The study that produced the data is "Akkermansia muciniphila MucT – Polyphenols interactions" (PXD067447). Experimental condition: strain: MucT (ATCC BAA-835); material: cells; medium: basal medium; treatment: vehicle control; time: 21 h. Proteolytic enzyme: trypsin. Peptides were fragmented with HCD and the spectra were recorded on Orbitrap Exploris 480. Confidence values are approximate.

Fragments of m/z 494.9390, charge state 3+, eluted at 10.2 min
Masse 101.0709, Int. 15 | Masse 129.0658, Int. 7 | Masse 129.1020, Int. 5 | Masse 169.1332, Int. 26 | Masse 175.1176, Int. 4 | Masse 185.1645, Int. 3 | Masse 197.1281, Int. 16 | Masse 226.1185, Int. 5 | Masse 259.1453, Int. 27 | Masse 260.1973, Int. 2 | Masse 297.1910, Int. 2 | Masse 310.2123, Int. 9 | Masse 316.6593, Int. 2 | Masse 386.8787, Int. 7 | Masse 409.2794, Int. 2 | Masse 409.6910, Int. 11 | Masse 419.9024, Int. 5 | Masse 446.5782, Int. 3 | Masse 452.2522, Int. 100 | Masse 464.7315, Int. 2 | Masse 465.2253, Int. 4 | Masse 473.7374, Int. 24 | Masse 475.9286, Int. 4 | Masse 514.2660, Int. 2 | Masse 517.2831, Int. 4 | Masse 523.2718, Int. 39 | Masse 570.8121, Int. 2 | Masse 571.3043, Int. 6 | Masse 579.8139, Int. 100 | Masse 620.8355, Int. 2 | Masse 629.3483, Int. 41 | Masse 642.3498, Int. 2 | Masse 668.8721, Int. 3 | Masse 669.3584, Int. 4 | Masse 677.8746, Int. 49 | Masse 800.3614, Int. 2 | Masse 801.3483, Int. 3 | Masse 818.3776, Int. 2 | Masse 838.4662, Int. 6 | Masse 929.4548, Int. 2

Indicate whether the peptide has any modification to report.
None.

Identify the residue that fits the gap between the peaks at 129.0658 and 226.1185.
Here the gap is 97.0527, a match for proline (P) with its residue mass of 97.0528.

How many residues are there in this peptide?
Residue count: 14.

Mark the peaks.
- y1, 175.12
- y4, 517.28
- y4++, 259.15
- y5++, 316.66
- y7, 818.38
- y7++, 409.69
- y8++, 473.74
- y9++, 523.27
- y10++, 579.81
- y11++, 629.35
- y11+++, 419.90
- y12++, 677.87
- y12+++, 452.25
- y13+++, 475.93
- b2, 129.07
- b3, 226.12
- y7-H2O, 800.36
- y7-NH3, 801.35
- y8-H2O++, 464.73
- y8-NH3++, 465.23
- y9-H2O++, 514.27
- y10-H2O++, 570.81
- y10-NH3++, 571.30
- y11-NH3++, 620.84
- y12-H2O++, 668.87
- y12-NH3++, 669.36
- a2, 101.07
- int PV-CO, 169.13
- int PV, 197.13
- int PVL, 310.21
- int PVLV, 409.28

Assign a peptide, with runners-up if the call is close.
#1 GAPVLVKGEDGRER [very strong]